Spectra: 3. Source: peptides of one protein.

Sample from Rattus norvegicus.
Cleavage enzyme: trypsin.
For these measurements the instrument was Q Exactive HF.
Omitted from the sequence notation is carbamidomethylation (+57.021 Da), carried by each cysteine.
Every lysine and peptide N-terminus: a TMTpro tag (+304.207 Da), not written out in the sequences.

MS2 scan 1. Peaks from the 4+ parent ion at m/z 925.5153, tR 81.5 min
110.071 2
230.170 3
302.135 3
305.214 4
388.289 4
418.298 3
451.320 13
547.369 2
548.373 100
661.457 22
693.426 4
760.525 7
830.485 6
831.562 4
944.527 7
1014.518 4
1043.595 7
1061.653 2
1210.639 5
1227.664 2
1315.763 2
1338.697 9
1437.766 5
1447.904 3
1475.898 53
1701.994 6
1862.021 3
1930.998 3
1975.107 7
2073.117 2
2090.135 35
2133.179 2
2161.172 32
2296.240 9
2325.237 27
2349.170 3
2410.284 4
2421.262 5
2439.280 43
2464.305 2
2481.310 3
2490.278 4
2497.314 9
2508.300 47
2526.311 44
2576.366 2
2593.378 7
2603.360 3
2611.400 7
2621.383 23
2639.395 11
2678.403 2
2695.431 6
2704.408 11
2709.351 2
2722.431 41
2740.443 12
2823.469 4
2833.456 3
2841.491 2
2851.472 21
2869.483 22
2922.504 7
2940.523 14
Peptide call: IQFHNVKPECLDAYNSLTEAVLPK
Estimated probability: 99%
Peaks accounted for:
ion	m/z
y2	548.373
b7	1475.898
b16-NH3	2508.300
b18-NH3	2722.431
b12	2090.135
b13	2161.172
b17-NH3	2621.383
y3	661.457
b19-NH3	2851.472
y1	451.320
b6	1043.595
b20-NH3	2922.504
y4	760.525
b5	944.527
b11	1975.107
b9	1701.994
b4	830.485
b15-H2O++	1210.639
b15-NH3	2421.262
b3	693.426
y5	831.562
cleaved tag	305.214
a7	1447.904
internal TEA	302.135
b1	418.298
b10	1862.021
y7	1061.653
a13	2133.179
imm(H)	110.071
b12-NH3	2073.117

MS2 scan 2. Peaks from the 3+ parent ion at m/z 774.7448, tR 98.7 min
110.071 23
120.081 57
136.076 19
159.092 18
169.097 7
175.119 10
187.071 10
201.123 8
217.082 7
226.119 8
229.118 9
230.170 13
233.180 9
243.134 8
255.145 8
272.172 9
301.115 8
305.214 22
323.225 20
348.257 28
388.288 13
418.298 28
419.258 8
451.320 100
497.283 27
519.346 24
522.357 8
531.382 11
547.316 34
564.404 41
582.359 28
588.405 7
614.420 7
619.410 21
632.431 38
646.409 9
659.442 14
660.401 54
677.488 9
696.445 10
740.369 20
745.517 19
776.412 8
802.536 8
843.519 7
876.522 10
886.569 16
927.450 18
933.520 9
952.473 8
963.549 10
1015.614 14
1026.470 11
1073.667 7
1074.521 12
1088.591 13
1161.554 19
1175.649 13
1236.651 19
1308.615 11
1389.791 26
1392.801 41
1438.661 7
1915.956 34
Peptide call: NQLLLEFSFWNEPQPR
Estimated probability: 99%
Peaks accounted for:
ion	m/z
imm(F)	120.081
b3	660.401
b2	547.316
y4	497.283
cleaved tag	305.214
y6	740.369
imm(W)	159.092
b5	886.569
b6	1015.614
y1	175.119
y2	272.172
b1	419.258
y2-NH3	255.145

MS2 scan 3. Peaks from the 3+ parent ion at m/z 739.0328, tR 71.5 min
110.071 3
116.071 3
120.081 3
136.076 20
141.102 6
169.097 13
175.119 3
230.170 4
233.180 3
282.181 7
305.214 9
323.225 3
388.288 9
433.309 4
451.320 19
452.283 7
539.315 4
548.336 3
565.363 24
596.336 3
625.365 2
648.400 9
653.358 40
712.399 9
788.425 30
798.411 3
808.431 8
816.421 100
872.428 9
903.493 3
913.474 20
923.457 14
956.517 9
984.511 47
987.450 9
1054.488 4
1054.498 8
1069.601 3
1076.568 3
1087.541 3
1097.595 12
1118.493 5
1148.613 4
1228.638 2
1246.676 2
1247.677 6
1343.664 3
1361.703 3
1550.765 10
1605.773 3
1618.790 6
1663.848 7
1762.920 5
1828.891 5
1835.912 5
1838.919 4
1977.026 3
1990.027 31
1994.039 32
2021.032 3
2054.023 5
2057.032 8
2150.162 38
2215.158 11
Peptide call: FSGGYPALMDCM[+15.9949]NK
Estimated probability: 99%
Peaks accounted for:
ion	m/z
b5	816.421
b7	984.511
b4	653.358
a5	788.425
y2	565.363
b6	913.474
imm(Y)	136.076
y1	451.320
y5-CH4SO	923.457
internal PA	169.097
b8	1097.595
cleaved tag	305.214
y4	872.428
y3	712.399
a7	956.517
y3-CH4SO	648.400
y5	987.450
y4-CH4SO	808.431
y6-CH4SO	1054.498
b1	452.283
internal PAL	282.181
internal PA-CO	141.102
y6	1118.493
y1-H2O	433.309
b2	539.315
y2-NH3	548.336
b5-H2O	798.411
b3	596.336
a8	1069.601
b10	1343.664
imm(F)	120.081
a4	625.365
b9	1228.638

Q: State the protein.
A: Nipsnap homolog 1 (Nipsnap1, A0A8I6ALY8).

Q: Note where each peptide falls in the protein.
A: IQFHNVKPECLDAYNSLTEAVLPK (104-127), FSGGYPALMDCMNK (158-171), NQLLLEFSFWNEPQPR (194-209).

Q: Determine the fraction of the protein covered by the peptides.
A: 54 of 314 residues (17%).